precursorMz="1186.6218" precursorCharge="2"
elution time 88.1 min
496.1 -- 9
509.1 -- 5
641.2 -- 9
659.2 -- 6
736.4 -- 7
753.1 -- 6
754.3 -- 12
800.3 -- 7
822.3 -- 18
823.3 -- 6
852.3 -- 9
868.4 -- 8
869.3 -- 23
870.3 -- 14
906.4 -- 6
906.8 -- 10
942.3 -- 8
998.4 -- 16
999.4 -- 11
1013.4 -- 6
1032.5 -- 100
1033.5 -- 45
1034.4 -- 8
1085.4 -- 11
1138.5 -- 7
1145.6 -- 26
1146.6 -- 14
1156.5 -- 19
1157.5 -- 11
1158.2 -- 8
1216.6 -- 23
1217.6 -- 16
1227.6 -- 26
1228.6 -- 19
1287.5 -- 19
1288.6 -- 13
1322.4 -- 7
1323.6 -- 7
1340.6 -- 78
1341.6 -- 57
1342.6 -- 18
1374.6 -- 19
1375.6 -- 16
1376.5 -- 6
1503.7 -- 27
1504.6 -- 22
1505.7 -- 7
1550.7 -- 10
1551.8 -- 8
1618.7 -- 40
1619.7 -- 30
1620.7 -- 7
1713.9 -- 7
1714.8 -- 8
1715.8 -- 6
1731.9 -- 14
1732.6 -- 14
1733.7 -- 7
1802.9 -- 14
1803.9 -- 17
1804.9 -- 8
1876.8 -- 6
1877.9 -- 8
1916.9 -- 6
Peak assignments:
mz,ion
496.1,y4
659.2,y5 +Y
822.3,y6 +Y
1032.5,y8 +PI
1145.6,y9 +L
1216.6,y10 +A
1287.5,y11 +A
1374.6,y12 +S
1503.7,y13 +E
1618.7,y14 +D
1731.9,y15 +L
1802.9,y16 +A
641.2,b6
754.3,b7 +L
869.3,b8 +D
998.4,b9 +E
1085.4,b10 +S
1156.5,b11 +A
1227.6,b12 +A
1340.6,b13 +L
1550.7,b15 +PI
1876.8,b17 +YY
736.4,b7-H2O
852.3,b8-NH3
1138.5,b11-H2O
1323.6,b13-NH3
823.3,y6 13C
870.3,b8 13C
999.4,b9 13C
1033.5,y8 13C
1146.6,y9 13C
1157.5,b11 13C
1217.6,y10 13C
1228.6,b12 13C
1288.6,y11 13C
1341.6,b13 13C
1375.6,y12 13C
1504.6,y13 13C
1551.8,b15 13C
1619.7,y14 13C
1803.9,y16 13C
1877.9,b17 13C
What it could be:
1) KAEQLALDESAALPIYYYVSK | 99%
Formula: C110H170N24O34 | Calculated monoisotopic mass: 2371.2311 Da | Precursor mass error: -0.9 ppm | Bond coverage: 12 of 20 | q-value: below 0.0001

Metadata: Sample origin: Rhizobium cf. leguminosarum. Conditions of this sample: material: whole cell lysate; treatment: sulfoquinovose. Digestion: trypsin. Precursors were fragmented using CID; instrument: LTQ Orbitrap Elite. Expect fragment mass errors of up to 0.5 m/z.